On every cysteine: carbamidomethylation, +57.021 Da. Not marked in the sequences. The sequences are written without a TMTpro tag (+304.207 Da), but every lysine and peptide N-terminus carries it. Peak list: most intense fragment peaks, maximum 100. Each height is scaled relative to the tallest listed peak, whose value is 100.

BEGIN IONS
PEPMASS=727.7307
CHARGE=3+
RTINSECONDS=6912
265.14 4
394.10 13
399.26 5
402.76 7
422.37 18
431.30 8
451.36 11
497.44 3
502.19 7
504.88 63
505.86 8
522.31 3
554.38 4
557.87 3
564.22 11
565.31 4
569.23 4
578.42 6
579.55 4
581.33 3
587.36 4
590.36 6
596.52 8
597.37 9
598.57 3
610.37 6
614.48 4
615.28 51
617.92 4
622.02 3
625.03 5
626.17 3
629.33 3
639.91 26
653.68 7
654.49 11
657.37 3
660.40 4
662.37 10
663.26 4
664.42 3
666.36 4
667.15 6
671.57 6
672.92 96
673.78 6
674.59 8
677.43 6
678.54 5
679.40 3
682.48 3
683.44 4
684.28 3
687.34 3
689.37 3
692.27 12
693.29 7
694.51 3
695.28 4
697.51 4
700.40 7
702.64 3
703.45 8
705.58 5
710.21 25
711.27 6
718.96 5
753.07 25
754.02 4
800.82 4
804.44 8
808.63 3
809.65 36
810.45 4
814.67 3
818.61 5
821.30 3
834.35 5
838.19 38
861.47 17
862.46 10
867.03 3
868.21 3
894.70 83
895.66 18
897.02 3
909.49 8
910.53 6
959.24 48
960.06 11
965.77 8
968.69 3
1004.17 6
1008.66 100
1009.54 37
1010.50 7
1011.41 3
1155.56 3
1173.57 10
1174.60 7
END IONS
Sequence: GVEITGFPEAQALGLEVF
How sure: highly likely
Elemental formula: C95[13C]7H158N20[15N]2O30
Calculated mass: 2180.1690 Da
Precursor error: +0.6 ppm
Protein: Trifunctional purine biosynthetic protein adenosine-3 (GART, P22102)
Location: 351-368
Peptide ends: one end was not made by the enzyme
Stretches of unproven order: G1-E3, P8-A12, V17-F18
Peak identities:
y2 265.14
y3 394.10
b6²⁺ 431.30
b7²⁺ 504.88
y5 564.22
y5 M+1 565.31
b3 590.36
y6 677.43
b4 703.45
b12²⁺ 753.07
b5 804.44
b13²⁺ 809.65
b14²⁺ 838.19
b6 861.47
b6 M+1 862.46
b15²⁺ 894.70
b16²⁺ 959.24
b17²⁺ or b7 1008.66
y11 1173.57
y11 M+1 1174.60

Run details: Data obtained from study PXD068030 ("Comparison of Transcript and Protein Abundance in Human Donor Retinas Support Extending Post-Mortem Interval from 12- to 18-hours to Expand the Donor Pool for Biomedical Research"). Organism: Homo sapiens. The sample: material: retina (macular punch inferior to fovea); mixed in multiplex: post-mortem interval 12 h and 18 h, 7 donors; fraction: high pH fraction 26% acetonitrile. Digestion protease: trypsin. Instrument and fragmentation method: Orbitrap Eclipse, CID. The fragment scans are low resolution (about ±0.5 m/z).